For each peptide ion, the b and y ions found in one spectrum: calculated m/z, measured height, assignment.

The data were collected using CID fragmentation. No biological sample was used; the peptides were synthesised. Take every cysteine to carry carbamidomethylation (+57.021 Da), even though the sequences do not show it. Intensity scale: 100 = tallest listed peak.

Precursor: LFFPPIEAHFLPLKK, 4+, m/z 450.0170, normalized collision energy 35
261.16  11% b2
408.23  2% b3
431.60  1% y11^3
463.95  30% y12^3
477.30  1% y8^2
512.97  100% y13^3
541.82  3% y9^2
561.99  3% y14^3
598.43  2% y5
602.33  1% b5
646.89  15% y11^2
695.42  6% y12^2

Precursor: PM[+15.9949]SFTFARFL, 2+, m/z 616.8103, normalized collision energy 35
245.10  24% b2
279.17  3% y2
332.13  7% b3
377.72  1% y6^2
435.27  13% y3
451.25  5% y7^2
477.73  30% b8^2
479.20  14% b4
494.77  7% y8^2
506.31  22% y4
551.26  34% b9^2
568.28  9% y9^2
580.24  9% b5
653.38  29% y5
727.31  5% b6
754.42  41% y6
798.35  3% b7
901.49  20% y7
954.45  5% b8
988.53  100% y8
1135.56  8% y9

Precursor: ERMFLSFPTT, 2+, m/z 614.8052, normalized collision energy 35
221.11  2% y2
286.15  1% b2
318.17  49% y3
417.19  3% b3
456.23  2% b7^2
465.23  20% y4
504.75  10% b8^2
552.27  12% y5
555.28  20% b9^2
564.26  5% b4
665.35  4% y6
677.34  23% b5
764.38  23% b6
812.42  1% y7
911.44  100% b7
943.46  2% y8
1109.54  4% b9

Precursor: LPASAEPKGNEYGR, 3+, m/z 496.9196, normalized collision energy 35
211.14  8% b2
282.18  2% b3
395.20  4% y3
460.73  34% y8^2
560.77  11% y10^2
569.29  9% b6
604.29  23% y11^2
639.81  100% y12^2
688.33  53% y13^2
695.31  6% y6
920.46  2% y8

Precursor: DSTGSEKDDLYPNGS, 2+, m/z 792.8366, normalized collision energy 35
374.17  37% y4
537.23  18% y5
606.26  2% b11^2
650.31  1% y6
654.78  1% b12^2
691.81  2% y13^2
705.30  2% b7
711.80  3% b13^2
740.32  11% b14^2
765.34  2% y7
935.36  2% b9
1008.46  2% y9
1048.44  23% b10
1211.51  100% b11